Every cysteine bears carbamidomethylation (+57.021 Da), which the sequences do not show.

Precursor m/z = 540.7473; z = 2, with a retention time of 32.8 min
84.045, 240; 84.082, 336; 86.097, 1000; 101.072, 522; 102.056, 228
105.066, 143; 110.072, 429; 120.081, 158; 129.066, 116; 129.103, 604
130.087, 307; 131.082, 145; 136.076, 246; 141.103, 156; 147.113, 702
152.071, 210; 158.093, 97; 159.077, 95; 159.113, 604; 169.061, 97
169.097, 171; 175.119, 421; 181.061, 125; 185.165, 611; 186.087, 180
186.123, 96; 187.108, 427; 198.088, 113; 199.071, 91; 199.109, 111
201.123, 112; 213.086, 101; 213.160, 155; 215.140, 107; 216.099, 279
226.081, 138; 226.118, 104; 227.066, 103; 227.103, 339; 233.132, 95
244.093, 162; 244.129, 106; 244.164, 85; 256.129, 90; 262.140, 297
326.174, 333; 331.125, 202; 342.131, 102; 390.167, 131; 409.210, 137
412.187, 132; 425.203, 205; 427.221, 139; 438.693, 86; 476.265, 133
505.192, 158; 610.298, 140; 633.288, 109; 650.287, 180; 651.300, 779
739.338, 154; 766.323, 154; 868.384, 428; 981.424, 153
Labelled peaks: y1 +K 147.113, y2 +D 262.140, y3 +F 409.210, y5 +P(ox)E 651.300, y6 +D 766.323, y8 +SQ 981.424, b2 +VS 187.108, y1-18 129.103, y1-17 130.087, y2-18 244.129, y5-18 633.288, y7-18(2+) 438.693, b2-18 169.097, b4-18 412.187, a2 159.113, int. SQD 331.125, int. P(ox)EF 390.167, int. DP(ox)EF 505.192, Imm-E-18 84.045, Imm-K-17 84.082, Imm-Q 101.072, Imm-E 102.056, Imm-F 120.081
Proposed peptide: VSQDP(ox)EFDK, probability 70%
Neutral mass: 1079.480 Da

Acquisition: The study's record names Caenorhabditis elegans and Homo sapiens. The peptides result from digestion with trypsin. Spectra were acquired by HCD fragmentation; the instrument was Q Exactive HF.